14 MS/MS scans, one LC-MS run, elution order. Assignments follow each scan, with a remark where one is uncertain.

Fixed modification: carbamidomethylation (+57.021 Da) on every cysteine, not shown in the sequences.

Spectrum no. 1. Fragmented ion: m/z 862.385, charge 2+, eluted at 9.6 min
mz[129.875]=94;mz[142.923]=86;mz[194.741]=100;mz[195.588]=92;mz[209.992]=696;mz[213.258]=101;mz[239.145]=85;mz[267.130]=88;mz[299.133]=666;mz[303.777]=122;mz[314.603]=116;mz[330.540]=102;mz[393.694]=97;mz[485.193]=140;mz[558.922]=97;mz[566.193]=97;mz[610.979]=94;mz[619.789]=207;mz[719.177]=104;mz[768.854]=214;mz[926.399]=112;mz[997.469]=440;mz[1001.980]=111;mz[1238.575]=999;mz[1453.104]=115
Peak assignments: no assignments
Hits: none found

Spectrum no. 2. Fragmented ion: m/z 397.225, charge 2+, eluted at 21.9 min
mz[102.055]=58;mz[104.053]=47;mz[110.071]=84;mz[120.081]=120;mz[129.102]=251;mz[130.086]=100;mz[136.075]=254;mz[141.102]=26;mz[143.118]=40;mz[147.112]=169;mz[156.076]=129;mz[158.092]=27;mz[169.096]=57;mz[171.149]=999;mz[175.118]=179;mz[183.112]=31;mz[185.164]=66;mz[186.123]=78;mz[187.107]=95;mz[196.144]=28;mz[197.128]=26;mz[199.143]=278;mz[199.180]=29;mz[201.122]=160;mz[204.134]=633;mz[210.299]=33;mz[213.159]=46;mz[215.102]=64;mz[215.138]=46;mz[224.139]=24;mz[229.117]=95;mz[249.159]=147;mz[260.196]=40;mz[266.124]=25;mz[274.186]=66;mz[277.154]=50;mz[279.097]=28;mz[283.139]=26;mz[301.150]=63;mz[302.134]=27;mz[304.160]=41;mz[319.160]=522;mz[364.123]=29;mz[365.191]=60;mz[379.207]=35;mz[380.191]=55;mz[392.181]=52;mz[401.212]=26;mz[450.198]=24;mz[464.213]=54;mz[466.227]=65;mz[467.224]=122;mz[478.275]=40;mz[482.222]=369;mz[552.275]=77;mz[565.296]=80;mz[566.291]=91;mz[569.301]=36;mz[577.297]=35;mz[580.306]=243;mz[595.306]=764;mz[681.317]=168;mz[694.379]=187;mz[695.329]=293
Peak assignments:
| m/z | ion |
|---|---|
| 147.11 | y1 |
| 204.13 | y2 |
| 319.16 | y3 |
| 482.22 | y4 |
| 595.31 | y5 |
| 694.38 | y6 |
| 199.14 | b2 |
| 129.10 | y1-H2O |
| 130.09 | y1-NH3 |
| 186.12 | y2-H2O |
| 187.11 | y2-NH3 |
| 301.15 | y3-H2O |
| 302.13 | y3-NH3 |
| 464.21 | y4-H2O |
| 577.30 | y5-H2O |
| 171.15 | a2 |
| 185.16 | VL-CO internal |
| 213.16 | VL internal |
| 249.16 | LY-CO internal |
| 277.15 | LY internal |
| 279.10 | YD internal |
| 392.18 | LYD internal |
| 136.08 | imm(Y) |
Hits:
1. VVLYDGK (98%)
Chemical formula: C37H60N8O11

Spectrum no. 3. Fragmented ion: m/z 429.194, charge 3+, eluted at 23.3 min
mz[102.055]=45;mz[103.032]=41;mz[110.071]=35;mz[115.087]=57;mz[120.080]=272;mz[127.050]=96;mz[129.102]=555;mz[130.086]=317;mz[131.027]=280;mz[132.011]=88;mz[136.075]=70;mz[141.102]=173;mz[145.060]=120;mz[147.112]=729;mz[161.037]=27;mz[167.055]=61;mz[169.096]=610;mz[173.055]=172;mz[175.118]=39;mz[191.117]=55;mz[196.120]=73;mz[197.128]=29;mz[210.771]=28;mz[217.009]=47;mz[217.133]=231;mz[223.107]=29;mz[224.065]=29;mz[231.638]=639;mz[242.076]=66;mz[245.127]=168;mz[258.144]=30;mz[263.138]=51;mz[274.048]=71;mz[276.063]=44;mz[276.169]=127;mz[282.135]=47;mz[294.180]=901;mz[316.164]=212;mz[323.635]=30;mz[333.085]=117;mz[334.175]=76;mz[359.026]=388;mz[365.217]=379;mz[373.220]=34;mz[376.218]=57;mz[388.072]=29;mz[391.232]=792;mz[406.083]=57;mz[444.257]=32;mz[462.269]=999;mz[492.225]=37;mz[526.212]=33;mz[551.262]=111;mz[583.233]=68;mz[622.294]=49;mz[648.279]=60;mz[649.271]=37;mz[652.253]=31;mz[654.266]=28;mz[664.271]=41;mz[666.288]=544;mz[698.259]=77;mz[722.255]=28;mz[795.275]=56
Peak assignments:
| m/z | ion |
|---|---|
| 147.11 | y1 |
| 492.23 | y4 |
| 391.23 | b3 |
| 196.12 | b3 2+ |
| 551.26 | b4 |
| 129.10 | y1-H2O |
| 130.09 | y1-NH3 |
| 258.14 | y2-H2O |
| 373.22 | b3-H2O |
| 648.28 | b5-NH3 |
| 102.06 | imm(E) |
| 136.08 | imm(Y) |
Hits:
1. KVYCNEDTEK (45%)
2. other (55%)

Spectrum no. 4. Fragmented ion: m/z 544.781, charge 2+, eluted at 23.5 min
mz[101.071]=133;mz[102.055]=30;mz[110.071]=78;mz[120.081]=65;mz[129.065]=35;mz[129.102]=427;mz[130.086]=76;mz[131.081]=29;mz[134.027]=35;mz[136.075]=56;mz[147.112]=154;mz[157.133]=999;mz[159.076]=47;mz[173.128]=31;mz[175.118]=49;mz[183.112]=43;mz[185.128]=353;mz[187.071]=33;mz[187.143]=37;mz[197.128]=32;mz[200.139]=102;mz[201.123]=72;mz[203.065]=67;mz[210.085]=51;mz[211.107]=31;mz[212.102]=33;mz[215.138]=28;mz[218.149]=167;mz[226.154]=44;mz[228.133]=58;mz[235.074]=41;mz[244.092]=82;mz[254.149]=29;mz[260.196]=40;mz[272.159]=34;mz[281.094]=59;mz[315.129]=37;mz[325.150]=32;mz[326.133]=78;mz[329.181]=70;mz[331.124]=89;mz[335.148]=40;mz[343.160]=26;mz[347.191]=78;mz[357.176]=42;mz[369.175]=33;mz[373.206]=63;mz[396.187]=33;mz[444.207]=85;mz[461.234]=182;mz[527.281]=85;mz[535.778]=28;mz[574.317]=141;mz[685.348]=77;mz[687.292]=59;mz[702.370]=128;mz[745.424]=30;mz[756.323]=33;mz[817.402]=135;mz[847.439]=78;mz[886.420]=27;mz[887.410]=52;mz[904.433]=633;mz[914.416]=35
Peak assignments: no assignments
Hits: unknown

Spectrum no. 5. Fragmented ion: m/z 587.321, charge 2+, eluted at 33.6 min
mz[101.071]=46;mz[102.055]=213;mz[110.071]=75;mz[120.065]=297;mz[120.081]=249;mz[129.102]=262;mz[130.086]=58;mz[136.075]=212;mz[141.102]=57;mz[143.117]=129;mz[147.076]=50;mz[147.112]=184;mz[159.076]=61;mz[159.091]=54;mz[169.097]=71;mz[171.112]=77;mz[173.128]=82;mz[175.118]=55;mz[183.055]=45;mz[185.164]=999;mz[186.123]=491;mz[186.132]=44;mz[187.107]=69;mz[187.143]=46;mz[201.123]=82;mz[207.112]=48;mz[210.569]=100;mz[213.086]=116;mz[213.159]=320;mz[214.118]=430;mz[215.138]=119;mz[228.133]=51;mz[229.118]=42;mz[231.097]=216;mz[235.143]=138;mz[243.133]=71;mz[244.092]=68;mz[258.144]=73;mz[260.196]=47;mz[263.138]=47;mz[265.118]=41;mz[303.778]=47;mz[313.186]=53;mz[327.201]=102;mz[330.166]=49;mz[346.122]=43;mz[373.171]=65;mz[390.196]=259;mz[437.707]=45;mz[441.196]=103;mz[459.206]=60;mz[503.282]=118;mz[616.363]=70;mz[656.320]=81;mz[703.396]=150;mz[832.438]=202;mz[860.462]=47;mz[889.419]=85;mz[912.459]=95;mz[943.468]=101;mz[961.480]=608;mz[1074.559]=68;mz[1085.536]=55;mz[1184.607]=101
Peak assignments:
| m/z | ion |
|---|---|
| 147.11 | y1 |
| 260.20 | y2 |
| 503.28 | y4 |
| 616.36 | y5 |
| 703.40 | y6 |
| 832.44 | y7 |
| 961.48 | y8 |
| 1074.56 | y9 |
| 213.16 | b2 |
| 129.10 | y1-H2O |
| 130.09 | y1-NH3 |
| 943.47 | y8-H2O |
| 185.16 | a2 |
| 330.17 | ESL internal |
| 346.12 | EES internal |
| 459.21 | IEES internal |
| 101.07 | imm(Q) |
| 102.06 | imm(E) |
Hits:
1. VIEESLQDLK (99%)
Chemical formula: C51H88N12O19

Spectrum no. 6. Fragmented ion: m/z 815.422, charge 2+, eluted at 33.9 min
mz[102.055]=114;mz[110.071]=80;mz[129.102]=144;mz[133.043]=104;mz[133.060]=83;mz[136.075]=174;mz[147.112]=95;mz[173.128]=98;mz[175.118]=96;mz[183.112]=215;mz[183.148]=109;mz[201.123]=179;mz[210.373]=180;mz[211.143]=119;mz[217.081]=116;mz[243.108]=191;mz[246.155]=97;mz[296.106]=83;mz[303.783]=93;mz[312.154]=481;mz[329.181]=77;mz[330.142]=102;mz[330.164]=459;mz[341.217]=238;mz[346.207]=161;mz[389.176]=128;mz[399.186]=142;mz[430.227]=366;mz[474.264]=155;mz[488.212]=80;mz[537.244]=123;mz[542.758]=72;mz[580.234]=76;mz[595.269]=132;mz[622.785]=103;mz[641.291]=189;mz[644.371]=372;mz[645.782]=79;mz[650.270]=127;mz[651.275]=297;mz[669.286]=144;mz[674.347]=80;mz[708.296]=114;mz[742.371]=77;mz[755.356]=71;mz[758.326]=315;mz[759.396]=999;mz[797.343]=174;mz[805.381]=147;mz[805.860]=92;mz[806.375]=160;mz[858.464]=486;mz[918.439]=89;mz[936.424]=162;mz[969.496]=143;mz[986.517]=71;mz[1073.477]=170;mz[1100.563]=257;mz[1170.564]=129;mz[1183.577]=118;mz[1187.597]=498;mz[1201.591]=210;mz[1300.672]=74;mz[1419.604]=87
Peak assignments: no assignments
Hits: no peptide assigned

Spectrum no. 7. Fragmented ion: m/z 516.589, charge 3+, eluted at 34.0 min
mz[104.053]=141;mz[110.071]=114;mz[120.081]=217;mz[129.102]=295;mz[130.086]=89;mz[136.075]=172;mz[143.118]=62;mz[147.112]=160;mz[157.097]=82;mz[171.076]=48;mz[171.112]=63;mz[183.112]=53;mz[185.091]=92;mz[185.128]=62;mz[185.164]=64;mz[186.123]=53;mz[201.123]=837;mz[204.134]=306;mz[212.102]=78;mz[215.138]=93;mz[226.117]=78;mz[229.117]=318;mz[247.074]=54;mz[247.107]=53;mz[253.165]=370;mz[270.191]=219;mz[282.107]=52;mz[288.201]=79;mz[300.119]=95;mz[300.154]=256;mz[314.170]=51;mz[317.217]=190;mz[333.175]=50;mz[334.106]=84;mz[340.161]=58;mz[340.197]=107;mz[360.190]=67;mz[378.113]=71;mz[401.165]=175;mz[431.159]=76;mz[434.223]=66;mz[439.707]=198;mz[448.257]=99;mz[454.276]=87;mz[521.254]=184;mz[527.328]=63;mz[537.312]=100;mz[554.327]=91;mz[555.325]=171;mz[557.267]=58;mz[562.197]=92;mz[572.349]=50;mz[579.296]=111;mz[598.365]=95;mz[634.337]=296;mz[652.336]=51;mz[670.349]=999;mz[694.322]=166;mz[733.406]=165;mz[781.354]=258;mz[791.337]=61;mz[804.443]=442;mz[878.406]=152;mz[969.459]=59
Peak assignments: no assignments
Hits: unknown

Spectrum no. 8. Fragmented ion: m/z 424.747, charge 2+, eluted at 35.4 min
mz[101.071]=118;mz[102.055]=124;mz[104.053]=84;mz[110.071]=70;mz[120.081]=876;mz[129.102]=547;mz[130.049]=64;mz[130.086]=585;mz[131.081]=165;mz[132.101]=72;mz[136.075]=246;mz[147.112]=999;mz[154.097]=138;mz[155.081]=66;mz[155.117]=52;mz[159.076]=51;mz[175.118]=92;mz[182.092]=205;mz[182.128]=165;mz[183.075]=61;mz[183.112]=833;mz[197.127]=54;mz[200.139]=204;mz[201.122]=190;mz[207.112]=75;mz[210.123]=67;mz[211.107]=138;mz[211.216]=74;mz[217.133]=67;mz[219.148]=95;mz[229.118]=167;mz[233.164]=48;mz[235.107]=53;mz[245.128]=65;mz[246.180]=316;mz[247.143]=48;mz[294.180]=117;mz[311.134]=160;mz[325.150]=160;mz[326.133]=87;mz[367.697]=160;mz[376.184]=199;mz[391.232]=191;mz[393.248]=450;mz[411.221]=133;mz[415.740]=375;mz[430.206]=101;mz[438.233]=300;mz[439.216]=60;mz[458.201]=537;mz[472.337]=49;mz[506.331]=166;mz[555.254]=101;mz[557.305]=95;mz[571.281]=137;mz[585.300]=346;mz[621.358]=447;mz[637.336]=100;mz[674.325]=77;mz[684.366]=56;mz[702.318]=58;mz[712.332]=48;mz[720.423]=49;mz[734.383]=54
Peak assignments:
| m/z | ion |
|---|---|
| 147.11 | y1 |
| 246.18 | y2 |
| 393.25 | y3 |
| 506.33 | y4 |
| 621.36 | y5 |
| 720.42 | y6 |
| 129.10 | y1-H2O |
| 130.09 | y1-NH3 |
| 210.12 | b2-H2O |
| 211.11 | b2-NH3 |
| 325.15 | b3-H2O |
| 326.13 | b3-NH3 |
| 438.23 | b4-H2O |
| 439.22 | b4-NH3 |
| 585.30 | b5-H2O |
| 684.37 | b6-H2O |
| 101.07 | a1 |
| 200.14 | a2 |
| 415.74 | p-H2O 2+ |
| 201.12 | DI-CO internal |
| 219.15 | FV-CO internal |
| 229.12 | DI internal |
| 247.14 | FV internal |
| 376.18 | DIF internal |
| 120.08 | imm(F) |
Hits:
1. QVDIFVK (99%)
Chemical formula: C40H65N9O11

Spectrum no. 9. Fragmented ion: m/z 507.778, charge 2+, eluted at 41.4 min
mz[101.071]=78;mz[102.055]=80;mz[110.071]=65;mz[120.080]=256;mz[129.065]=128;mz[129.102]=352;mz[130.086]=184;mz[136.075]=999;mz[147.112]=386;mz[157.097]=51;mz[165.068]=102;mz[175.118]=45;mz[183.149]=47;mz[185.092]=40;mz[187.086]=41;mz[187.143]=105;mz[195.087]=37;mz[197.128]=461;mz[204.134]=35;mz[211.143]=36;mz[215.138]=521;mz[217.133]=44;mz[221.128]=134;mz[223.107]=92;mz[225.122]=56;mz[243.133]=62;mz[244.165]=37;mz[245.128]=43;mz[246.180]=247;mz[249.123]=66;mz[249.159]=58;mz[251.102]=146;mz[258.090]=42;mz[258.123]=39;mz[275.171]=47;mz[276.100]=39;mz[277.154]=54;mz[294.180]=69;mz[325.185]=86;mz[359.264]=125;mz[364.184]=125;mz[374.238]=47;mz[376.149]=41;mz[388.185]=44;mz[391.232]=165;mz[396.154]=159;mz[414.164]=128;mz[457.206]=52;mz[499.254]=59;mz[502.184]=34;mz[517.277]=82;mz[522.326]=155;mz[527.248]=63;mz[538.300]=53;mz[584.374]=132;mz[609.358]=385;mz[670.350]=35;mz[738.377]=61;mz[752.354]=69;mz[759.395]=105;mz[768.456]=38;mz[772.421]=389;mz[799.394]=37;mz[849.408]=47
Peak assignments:
| m/z | ion |
|---|---|
| 147.11 | y1 |
| 246.18 | y2 |
| 359.26 | y3 |
| 522.33 | y4 |
| 609.36 | y5 |
| 772.42 | y6 |
| 243.13 | b2 |
| 129.10 | y1-H2O |
| 130.09 | y1-NH3 |
| 225.12 | b2-H2O |
| 388.19 | b3-H2O |
| 102.06 | a1 |
| 215.14 | a2 |
| 223.11 | YS-CO internal |
| 249.16 | IY-CO internal |
| 251.10 | YS internal |
| 277.15 | IY internal |
| 364.18 | IYS internal |
| 396.15 | YSY-H2O internal |
| 414.16 | YSY internal |
| 527.25 | IYSY internal |
| 136.08 | imm(Y) |
Hits:
1. EIYSYIVK (95%)
Chemical formula: C49H75N9O14

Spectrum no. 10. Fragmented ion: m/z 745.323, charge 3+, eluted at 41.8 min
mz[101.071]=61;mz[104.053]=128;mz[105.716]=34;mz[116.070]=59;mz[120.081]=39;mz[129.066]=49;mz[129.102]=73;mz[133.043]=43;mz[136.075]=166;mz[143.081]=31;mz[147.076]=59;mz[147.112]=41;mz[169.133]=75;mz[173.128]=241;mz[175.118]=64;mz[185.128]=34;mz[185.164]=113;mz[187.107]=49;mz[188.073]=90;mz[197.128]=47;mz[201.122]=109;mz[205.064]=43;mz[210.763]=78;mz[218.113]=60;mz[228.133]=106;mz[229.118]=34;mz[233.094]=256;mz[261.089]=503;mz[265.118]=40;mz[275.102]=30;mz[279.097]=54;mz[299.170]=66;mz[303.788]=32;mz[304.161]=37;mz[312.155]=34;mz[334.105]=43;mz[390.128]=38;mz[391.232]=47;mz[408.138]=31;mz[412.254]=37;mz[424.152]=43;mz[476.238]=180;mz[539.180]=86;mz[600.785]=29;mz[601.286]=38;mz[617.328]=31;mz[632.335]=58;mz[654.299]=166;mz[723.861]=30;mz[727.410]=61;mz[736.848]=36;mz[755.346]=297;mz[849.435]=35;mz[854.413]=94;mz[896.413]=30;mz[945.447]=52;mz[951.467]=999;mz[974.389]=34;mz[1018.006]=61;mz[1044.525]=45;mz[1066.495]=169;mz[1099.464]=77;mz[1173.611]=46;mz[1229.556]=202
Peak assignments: no assignments
Hits: unidentified

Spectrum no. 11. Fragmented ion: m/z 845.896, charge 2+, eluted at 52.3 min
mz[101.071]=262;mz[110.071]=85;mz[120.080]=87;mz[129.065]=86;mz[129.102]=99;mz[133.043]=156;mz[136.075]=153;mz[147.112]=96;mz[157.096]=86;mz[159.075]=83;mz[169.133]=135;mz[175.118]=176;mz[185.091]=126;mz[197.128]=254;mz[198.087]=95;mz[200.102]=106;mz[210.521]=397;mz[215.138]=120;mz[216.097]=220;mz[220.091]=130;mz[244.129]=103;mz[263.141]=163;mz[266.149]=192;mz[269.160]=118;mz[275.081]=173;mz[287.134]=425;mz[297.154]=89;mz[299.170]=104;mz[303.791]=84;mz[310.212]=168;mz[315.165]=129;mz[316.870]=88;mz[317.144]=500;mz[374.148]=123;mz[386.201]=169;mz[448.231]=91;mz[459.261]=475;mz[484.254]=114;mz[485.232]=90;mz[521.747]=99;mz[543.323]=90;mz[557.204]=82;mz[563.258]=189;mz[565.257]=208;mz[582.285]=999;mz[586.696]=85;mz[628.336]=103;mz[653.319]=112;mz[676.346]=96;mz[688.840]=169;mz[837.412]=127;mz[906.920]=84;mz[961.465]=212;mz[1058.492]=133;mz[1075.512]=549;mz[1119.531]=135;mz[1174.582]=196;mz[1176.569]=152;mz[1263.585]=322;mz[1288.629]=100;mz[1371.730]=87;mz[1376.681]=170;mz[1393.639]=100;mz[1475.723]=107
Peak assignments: no assignments
Hits: no reliable match

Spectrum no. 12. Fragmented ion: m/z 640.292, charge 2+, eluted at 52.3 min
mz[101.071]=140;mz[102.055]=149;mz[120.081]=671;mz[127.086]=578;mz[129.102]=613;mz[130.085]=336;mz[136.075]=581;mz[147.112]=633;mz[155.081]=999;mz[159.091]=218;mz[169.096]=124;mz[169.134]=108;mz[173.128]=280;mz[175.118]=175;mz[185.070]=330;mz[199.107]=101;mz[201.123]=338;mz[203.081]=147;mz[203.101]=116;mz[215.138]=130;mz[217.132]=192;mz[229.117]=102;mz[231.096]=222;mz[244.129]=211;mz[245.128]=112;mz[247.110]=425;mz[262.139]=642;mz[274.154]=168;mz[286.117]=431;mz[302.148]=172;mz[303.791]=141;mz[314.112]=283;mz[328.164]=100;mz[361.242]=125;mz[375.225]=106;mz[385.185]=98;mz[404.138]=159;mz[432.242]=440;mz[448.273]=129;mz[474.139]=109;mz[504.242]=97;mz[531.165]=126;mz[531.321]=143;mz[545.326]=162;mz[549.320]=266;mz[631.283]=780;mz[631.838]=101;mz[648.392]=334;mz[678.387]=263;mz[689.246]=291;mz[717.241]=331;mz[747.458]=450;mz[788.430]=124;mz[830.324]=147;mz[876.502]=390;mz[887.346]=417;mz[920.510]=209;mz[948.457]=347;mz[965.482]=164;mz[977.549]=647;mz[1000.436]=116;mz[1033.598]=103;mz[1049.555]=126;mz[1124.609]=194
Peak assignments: no assignments
Hits: unassigned
Seems to contain ions of: GPFTEVVTSTLK (2+), giving y1 147.11, b2 155.08, b3 302.15, y3 361.24, y5 549.32, y6 648.39, y7 747.46, y8 876.50, y9 977.55

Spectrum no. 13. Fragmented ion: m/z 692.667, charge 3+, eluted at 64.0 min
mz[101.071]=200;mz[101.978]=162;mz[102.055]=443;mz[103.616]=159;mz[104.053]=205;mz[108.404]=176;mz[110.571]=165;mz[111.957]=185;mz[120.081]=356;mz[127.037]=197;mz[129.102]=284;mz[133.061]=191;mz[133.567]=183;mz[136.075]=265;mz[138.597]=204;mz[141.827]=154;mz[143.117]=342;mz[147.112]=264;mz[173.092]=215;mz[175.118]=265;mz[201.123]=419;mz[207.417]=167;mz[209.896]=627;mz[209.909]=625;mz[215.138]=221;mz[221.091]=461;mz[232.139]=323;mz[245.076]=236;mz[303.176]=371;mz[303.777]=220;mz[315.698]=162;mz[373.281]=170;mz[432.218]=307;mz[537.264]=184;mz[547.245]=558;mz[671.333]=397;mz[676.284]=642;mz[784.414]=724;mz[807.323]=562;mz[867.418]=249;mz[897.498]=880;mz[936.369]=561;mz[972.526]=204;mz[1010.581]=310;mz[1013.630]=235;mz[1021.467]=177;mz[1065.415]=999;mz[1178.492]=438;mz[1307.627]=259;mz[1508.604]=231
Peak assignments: no assignments
Hits: not identified

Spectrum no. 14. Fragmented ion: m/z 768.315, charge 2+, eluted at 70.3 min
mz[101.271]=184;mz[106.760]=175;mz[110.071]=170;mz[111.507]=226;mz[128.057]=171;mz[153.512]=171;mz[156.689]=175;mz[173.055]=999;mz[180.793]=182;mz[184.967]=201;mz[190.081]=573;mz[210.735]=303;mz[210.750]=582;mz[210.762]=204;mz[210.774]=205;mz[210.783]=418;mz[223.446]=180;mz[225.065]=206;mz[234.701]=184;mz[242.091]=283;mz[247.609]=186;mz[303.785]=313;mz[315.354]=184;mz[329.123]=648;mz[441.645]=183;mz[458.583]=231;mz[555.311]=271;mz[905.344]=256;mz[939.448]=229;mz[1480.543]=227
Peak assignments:
| m/z | ion |
|---|---|
| 939.45 | y7 |
| 173.06 | b2 |
Hits:
1. GDNM[Oxidation]YSCEKCKK (50%)
2. other (50%)

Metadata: Sample from Actinia fragacea. Sample details: extract: SDT buffer protein extract, trypsin digest. Proteolytic enzyme: trypsin. The instrument was Q Exactive HF, and the fragmentation method was HCD.